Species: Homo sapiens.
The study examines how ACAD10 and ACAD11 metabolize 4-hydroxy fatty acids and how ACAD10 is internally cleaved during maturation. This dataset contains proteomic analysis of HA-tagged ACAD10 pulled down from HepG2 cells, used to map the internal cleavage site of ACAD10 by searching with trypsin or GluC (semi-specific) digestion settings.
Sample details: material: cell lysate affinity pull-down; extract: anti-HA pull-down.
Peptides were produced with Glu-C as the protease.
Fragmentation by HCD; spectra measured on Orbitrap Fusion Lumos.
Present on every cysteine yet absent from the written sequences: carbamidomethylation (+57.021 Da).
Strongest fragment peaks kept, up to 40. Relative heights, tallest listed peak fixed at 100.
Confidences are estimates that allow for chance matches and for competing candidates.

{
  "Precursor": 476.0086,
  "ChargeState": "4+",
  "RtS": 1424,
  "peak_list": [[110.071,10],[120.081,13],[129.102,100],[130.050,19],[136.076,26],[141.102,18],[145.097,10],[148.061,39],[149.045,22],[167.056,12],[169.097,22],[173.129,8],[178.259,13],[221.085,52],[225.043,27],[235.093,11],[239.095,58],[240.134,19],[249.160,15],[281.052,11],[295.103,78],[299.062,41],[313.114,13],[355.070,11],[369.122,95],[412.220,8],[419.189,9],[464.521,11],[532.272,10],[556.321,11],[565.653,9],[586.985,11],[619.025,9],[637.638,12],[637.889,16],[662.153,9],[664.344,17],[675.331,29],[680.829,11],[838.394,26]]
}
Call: VKITVDDKHYQKALNE 60%
Precursor neutral mass: 1900.005 Da
Peaks accounted for:
| m/z | ion |
|---|---|
| 110.071 | immonium H |
| 130.050 | y1-H2O |
| 136.076 | immonium Y |
| 148.061 | y1 |
| 664.344 | b11^2 |
| 680.829 | y11^2 |